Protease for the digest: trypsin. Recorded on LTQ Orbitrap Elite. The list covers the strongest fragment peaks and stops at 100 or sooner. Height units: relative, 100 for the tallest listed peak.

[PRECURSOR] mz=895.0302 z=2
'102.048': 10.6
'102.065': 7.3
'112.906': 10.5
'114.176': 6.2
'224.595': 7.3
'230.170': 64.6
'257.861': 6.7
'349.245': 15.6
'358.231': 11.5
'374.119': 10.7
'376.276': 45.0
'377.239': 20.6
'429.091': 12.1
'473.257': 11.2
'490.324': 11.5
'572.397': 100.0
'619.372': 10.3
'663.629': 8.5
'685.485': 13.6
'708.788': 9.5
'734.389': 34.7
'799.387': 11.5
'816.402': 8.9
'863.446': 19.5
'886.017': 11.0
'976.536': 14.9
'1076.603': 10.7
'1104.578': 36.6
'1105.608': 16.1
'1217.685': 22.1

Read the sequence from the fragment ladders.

Precursor at m/z 895.0302 and 2+, hence neutral mass 1788.046 Da.

The y ions, taken from the C-terminus, build up from water plus a proton (19.018):
y1 376.276: +357.258 = K(+229.16)
y3 572.397: +196.121 = a gap that fits P + V (order open)
y4 685.485: +113.088 = L/I
Delta (MH+ - last y): 1103.57 = a gap of unknown composition

b series (read from the N-terminus; start 1.007, a proton):
b1 377.239: +376.232 = F with the terminal +229.16
b2 490.324: +113.085 = L/I
b3 619.372: +129.048 = E
b4 734.389: +115.017 = D
b5 863.446: +129.057 = E
b6 976.536: +113.090 = L/I
b7 1104.578: +128.042 = Q

Putting the steps together: (tmt)-FLEDELQL<196.121>K(tmt). This is not a full sequence. Each L may be isoleucine.

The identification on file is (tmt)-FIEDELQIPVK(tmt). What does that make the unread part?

PV weighs 196.121, for the gap of 196.121.
Peptide mass: 1788.044 Da (calculated).

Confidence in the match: 99%
Interpreted peaks: whole tag 230.170, a1 349.245, EDE internal 374.119, y1 376.276, b1 377.239, b2 490.324, y3 572.397, b3 619.372, y4 685.485, b4 734.389, b5 863.446, precursor-18(2+) 886.017, b6 976.536, b7 1104.578, b8 1217.685